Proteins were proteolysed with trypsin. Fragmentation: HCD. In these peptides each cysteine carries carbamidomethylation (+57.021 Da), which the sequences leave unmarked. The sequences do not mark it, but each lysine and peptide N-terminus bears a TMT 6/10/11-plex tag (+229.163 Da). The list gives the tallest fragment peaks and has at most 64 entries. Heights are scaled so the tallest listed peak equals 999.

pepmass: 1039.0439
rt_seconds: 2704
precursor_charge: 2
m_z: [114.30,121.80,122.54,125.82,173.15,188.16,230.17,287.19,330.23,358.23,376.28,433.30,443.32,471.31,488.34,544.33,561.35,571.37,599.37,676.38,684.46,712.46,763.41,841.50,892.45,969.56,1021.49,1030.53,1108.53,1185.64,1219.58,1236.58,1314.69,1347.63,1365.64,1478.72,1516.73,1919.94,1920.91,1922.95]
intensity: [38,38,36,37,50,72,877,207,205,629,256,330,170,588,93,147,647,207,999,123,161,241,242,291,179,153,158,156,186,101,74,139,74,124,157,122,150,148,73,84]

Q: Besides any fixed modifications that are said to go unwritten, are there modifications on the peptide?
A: None to report.

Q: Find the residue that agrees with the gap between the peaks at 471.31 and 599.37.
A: The residue mass of glutamine (Q) is 128.06, which matches the gap of 128.06.

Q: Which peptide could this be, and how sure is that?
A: GALQIEQSEESDQGK
Match probability: 99%

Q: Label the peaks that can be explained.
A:
599.37 b4
230.17 tag ion
561.35 y3
358.23 b2
471.31 b3
433.30 y2
841.50 b6
376.28 y1
763.41 y5
712.46 b5
571.37 a4
287.19 b1
330.23 a2
1108.53 y8
892.45 y6
443.32 a3
684.46 a5
1021.49 y7
1365.64 y10
1030.53 prec-NH3++
969.56 b7
1516.73 b12
544.33 y3-NH3
1236.58 y9
1347.63 y10-H2O
676.38 y4
1478.72 y11
1185.64 b9
1314.69 b10